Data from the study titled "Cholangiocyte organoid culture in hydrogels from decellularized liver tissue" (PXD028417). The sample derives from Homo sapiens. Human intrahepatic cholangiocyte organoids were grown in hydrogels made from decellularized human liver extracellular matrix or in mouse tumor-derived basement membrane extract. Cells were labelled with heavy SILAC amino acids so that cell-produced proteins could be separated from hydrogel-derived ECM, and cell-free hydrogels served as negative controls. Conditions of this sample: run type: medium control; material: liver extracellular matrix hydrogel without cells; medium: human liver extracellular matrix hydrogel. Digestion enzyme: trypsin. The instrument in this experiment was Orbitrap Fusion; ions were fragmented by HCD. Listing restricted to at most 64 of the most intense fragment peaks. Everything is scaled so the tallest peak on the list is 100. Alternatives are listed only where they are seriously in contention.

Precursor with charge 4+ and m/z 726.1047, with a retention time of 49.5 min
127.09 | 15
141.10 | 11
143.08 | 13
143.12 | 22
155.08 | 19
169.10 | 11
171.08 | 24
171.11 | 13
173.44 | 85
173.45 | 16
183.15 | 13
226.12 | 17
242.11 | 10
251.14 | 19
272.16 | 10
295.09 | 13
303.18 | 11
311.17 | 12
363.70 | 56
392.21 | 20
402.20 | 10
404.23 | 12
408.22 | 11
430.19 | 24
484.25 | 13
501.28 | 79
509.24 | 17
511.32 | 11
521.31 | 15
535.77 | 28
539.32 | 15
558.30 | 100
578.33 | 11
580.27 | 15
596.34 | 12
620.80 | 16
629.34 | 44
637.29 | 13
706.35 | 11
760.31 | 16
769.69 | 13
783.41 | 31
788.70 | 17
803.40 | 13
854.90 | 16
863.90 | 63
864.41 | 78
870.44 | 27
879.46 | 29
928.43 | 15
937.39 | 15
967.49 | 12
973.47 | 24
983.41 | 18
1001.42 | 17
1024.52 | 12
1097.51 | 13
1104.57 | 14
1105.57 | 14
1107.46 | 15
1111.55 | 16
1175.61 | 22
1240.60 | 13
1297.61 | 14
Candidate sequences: not identified